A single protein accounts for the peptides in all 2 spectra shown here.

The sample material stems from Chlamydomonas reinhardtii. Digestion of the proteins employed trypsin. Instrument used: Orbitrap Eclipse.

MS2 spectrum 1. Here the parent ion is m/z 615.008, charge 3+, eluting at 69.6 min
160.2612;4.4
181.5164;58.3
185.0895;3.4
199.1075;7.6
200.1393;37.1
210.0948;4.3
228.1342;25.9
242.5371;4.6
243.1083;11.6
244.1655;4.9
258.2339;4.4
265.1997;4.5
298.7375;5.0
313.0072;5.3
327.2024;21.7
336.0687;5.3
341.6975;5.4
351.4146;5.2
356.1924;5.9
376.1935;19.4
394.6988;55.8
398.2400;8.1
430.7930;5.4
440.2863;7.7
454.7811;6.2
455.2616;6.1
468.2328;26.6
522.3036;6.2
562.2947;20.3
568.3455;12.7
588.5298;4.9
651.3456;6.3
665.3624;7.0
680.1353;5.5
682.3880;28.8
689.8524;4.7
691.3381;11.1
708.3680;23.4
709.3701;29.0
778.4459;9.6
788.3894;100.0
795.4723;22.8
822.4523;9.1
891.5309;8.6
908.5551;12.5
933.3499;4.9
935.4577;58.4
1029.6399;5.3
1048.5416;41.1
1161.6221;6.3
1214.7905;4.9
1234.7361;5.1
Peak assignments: 376.1935 [y4] | 562.2947 [y6] | 691.3381 [y7] | 788.3894 [y8] | 394.6988 [y8^2] | 935.4577 [y9] | 468.2328 [y9^2] | 1048.5416 [y10] | 1161.6221 [y11] | 228.1342 [b2] | 327.2024 [b3] | 440.2863 [b4] | 682.3880 [b6] | 795.4723 [b7] | 908.5551 [b8] | 665.3624 [b6-NH3] | 778.4459 [b7-NH3] | 891.5309 [b8-NH3] | 200.1393 [a2] | 243.1083 [internal-NQ] | 356.1924 [internal-INQ] | 455.2616 [internal-VINQ]
Best match: NIVINQIIFPESVGGSR
ID confidence: 99%

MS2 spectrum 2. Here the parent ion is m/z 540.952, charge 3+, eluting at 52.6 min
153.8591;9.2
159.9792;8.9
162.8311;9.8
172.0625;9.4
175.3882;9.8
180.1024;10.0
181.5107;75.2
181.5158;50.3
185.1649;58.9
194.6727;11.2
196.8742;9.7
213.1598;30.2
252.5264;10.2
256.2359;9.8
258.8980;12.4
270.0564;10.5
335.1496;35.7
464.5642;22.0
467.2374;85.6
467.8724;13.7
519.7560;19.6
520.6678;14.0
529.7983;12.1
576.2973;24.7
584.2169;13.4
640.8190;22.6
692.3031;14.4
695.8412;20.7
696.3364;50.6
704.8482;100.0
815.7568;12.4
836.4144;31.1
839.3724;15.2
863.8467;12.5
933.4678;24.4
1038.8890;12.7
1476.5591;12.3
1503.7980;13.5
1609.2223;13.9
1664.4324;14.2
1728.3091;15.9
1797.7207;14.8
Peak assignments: 335.1496 [y2] | 692.3031 [y5] | 839.3724 [y6] | 519.7560 [y8^2] | 576.2973 [y9^2] | 640.8190 [y10^2] | 704.8482 [y11^2] | 213.1598 [b2] | 529.7983 [b9^2] | 695.8412 [y11-H2O^2] | 696.3364 [y11-NH3^2] | 185.1649 [a2]
Best match: LVQELAKFEIDC(cam)R
ID confidence: 99%

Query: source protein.
ATPase ARSA2 (ARSA2, A8IXB8).

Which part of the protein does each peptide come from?
LVQELAKFEIDCR (245-257), NIVINQIIFPESVGGSR (258-274).

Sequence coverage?
30 of 362 residues, which is 8%.